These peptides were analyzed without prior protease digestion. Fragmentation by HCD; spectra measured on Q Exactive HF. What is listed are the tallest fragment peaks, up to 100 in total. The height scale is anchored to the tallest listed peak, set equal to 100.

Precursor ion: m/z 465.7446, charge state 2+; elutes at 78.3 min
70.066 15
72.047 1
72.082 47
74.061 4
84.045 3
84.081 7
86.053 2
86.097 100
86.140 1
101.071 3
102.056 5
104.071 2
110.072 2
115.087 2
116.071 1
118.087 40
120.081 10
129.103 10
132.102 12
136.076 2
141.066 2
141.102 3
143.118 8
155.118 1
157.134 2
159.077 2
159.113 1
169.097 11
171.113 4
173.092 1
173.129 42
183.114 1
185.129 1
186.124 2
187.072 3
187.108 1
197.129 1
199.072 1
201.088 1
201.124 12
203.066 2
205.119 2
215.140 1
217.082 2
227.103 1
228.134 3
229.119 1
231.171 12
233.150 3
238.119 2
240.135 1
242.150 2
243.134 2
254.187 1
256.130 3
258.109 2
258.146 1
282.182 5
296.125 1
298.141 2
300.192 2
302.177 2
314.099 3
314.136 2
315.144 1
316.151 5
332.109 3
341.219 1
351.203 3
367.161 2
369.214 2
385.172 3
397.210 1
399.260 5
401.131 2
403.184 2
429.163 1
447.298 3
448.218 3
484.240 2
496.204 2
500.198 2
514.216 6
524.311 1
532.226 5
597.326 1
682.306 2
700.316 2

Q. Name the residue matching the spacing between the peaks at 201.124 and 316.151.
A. Here the gap is 115.027, a match for aspartate (D) with its residue mass of 115.027.

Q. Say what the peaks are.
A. {"y1 +V": 118.087, "y2 +L": 231.171, "y4 +PA": 399.260, "b2 +SI": 201.124, "b3 +D": 316.151, "b4 +S": 403.184, "b5 +E": 532.226, "b7 +PA": 700.316, "y6-H2O": 597.326, "b2-H2O": 183.114, "b3-H2O": 298.141, "b4-H2O": 385.172, "b5-H2O": 514.216, "b7-H2O": 682.306, "a2": 173.129, "int(PA-CO)": 141.102, "int(AL-CO)": 157.134, "int(PA)": 169.097, "int(AL)": 185.129, "int(SE-H2O)": 199.072, "int(DS)": 203.066, "int(SE)": 217.082, "int(EP)": 227.103, "int(ID)": 229.119, "int(PAL)": 282.182, "int(SEP-H2O)": 296.125, "int(DSE-H2O)": 314.099, "int(SEP)": 314.136, "int(DSE)": 332.109, "int(DSEP)": 429.163, "immonium P": 70.066, "immonium V": 72.082, "immonium E-H2O": 84.045, "immonium L/I": 86.097, "immonium E": 102.056}

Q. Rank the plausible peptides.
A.
* SIDSEPALV (99%)

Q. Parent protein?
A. BOS complex subunit NOMO1 (NOMO1, Q15155), residues 687 to 695; the same sequence is also encoded elsewhere (other genes: 2).

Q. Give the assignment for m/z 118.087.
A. The peak at m/z 118.087 is the ion y1, which here means the last residue (V), charge 1+.

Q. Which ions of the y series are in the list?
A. y1, y2 and y4.